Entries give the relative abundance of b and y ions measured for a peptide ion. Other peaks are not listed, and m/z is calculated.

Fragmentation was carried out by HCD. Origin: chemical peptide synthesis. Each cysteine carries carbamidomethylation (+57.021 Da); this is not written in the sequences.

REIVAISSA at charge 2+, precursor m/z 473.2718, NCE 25
856.489 5 b8
769.457 55 b7
682.425 100 b6
569.341 68 b5
547.309 1 y6
498.303 15 b4
448.240 2 y5
428.748 1 b8^2
399.235 3 b3
385.232 12 b7^2
377.203 3 y4
341.716 11 b6^2
286.151 1 b2
285.174 6 b5^2
264.119 33 y3
249.655 1 b4^2
177.087 60 y2

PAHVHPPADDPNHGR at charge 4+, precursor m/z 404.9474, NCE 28
881.386 5 y8
810.349 7 y7
606.779 8 y11^2
580.295 22 y5
542.283 30 b5
538.249 53 y10^2
519.244 47 b10^2
507.243 16 y14^3
489.723 47 y9^2
483.564 18 y13^3
483.242 20 y4
441.197 6 y8^2
369.199 26 y3
359.169 38 y10^3
348.165 8 y6^2
326.818 7 y9^3
306.156 14 b3
290.651 100 y5^2
271.645 8 b5^2
242.125 6 y4^2
232.140 14 y2
185.103 10 y3^2
175.119 4 y1
169.097 12 b2

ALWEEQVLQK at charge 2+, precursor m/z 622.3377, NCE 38
1059.547 29 y8
873.468 85 y7
757.352 3 b6
744.425 67 y6
629.293 3 b5
615.382 25 y5
530.277 1 y8^2
500.250 10 b4
487.324 44 y4
388.255 100 y3
371.208 12 b3
275.171 52 y2
185.128 30 b2
147.113 37 y1

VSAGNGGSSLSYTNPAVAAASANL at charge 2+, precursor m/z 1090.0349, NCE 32
1463.676 19 b16
1295.586 100 b14
1181.543 25 b13
1080.496 16 b12
917.432 14 b11
884.484 19 y10
830.400 38 b10
630.284 21 b8
546.288 12 y6
543.252 11 b7
486.231 13 b6
475.251 18 y5
429.209 18 b5
404.214 19 y4
317.182 18 y3
246.145 65 y2
187.108 15 b2

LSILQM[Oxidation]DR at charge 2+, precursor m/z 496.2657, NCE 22
878.440 38 y7
817.412 1 b7
791.408 50 y6
702.385 1 b6
678.324 100 y5
565.240 74 y4
555.350 3 b5
439.724 16 y7^2
437.181 19 y3
427.292 11 b4
396.208 69 y6^2
339.666 9 y5^2
314.207 25 b3
290.146 6 y2
283.124 2 y4^2
201.123 36 b2
175.119 4 y1

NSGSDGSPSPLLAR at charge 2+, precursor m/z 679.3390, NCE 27
1243.628 1 y13
1183.559 1 b13
1156.596 14 y12
1112.522 1 b12
1099.574 10 y11
1012.542 17 y10
999.438 1 b11
897.515 22 y9
840.494 13 y8
789.301 1 b9
753.462 100 y7
656.409 5 y6
622.318 3 y13^2
605.216 7 b7
578.801 2 y12^2
569.377 13 y5
550.291 1 y11^2
518.184 2 b6
506.775 1 y10^2
472.324 1 y4
461.163 8 b5
420.751 1 y8^2
377.235 3 y7^2
359.240 4 y3
346.136 6 b4
259.104 6 b3
246.156 9 y2
202.082 21 b2
175.119 4 y1

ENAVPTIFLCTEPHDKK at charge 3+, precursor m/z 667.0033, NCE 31
1274.620 17 y10
1127.551 17 y9
1014.467 21 y8
854.437 9 y7
842.940 6 y14^2
793.406 100 y13^2
744.879 11 y12^2
694.356 8 y11^2
624.346 21 y5
564.279 2 y9^2
414.198 4 b4
390.235 2 y3
315.130 26 b3
275.208 9 y2
244.093 11 b2
147.113 3 y1